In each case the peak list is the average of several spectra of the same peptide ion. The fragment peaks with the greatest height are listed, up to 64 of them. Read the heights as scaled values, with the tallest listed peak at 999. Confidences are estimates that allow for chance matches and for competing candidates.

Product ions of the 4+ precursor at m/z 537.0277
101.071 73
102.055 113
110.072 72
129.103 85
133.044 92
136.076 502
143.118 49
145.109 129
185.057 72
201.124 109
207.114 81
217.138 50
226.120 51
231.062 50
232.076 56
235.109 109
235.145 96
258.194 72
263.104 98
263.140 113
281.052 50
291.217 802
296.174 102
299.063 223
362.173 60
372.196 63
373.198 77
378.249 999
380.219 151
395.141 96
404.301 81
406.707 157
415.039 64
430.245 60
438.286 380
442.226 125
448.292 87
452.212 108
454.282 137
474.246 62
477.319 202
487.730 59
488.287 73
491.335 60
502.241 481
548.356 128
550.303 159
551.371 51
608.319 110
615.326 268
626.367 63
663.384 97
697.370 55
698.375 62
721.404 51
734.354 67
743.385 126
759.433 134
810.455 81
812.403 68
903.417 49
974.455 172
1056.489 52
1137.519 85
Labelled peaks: 291.217 (y1 +K[iTRAQ4plex]), 378.249 (y2 +S), 477.319 (y3 +V), 548.356 (y4 +A), 663.384 (y5 +D), 810.455 (y6 +F), 373.198 (b2 +[iTRAQ4plex]-NN), 502.241 (b3 +E), 615.326 (b4 +I), 743.385 (b5 +Q), 903.417 (b6 +C[Carbamidomethyl]), 974.455 (b7 +A), 1137.519 (b8 +Y), 474.246 (a3), 207.114 (int AY-CO), 232.076 (int C[Carbamidomethyl]A), 235.109 (int AY), 235.145 (int YV-CO), 263.104 (int FD), 263.140 (int YV), 362.173 (int VFD), 395.141 (int C[Carbamidomethyl]AY), 101.071 (Imm-Q), 102.055 (Imm-E), 133.044 (Imm-C(cam)), 136.076 (Imm-Y), 145.109 (intact tag)
Match: [iTRAQ4plex]-NNEIQC[Carbamidomethyl]AYVVFDAVSK[iTRAQ4plex]
How sure: 0.99
Next best: none
Modifications: an iTRAQ 4-plex tag on the N-terminus, carbamidomethylation on C6 and an iTRAQ 4-plex tag on K16
Calculated monoisotopic mass: 2144.0816 Da
Cleavages seen: 13 of 15
From protein: Cofilin/actin-depolymerizing factor homolog 1 (PFE0165w, Q8I467)
Order not shown by the fragments: N1-N2

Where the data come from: The sample was sourced from Plasmodium falciparum. These are HCD spectra.